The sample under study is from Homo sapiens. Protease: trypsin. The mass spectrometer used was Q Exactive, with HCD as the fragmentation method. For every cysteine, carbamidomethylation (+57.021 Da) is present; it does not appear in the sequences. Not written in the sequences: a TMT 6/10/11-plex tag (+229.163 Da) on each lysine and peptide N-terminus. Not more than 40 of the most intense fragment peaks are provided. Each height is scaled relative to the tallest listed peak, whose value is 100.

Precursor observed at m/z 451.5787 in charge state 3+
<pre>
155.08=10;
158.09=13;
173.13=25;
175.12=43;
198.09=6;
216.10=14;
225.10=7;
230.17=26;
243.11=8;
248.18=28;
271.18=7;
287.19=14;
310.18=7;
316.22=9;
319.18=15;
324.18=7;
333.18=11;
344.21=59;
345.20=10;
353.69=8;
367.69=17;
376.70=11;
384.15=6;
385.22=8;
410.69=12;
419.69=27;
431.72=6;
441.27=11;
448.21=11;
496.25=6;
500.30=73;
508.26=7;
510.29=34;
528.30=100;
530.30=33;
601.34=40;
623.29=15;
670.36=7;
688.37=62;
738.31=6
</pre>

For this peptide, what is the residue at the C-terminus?
Arginine [R].

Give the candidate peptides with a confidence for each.
GGPSHSAGANLR
How sure: 99%

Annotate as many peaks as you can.
175.12: y1, 530.30: y5, 601.34: y6, 688.37: y7, 287.19: b1, 344.21: b2, 441.27: b3, 528.30: b4, 333.18: b5^2, 376.70: b6^2, 158.09: y1-NH3, 271.18: y2-NH3, 385.22: y3-NH3, 670.36: y7-H2O, 496.25: y10-H2O^2, 510.29: b4-H2O, 324.18: b5-H2O^2, 367.69: b6-H2O^2, 431.72: b8-H2O^2, 316.22: a2, 500.30: a4, 155.08: internal GP, 198.09: internal SAG-H2O, 216.10: internal SAG, 225.10: internal SH, 243.11: internal GAN, 230.17: cleaved tag

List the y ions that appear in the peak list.
y1, y5, y6 and y7.

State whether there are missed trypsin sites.
No missed sites.

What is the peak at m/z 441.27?
The peak at m/z 441.27 is assigned to b3, which represents the first 3 residues (GGP), charge 1+.

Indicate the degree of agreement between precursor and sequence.
Using the theoretical m/z of 451.5793, one obtains an error of -1.2 ppm.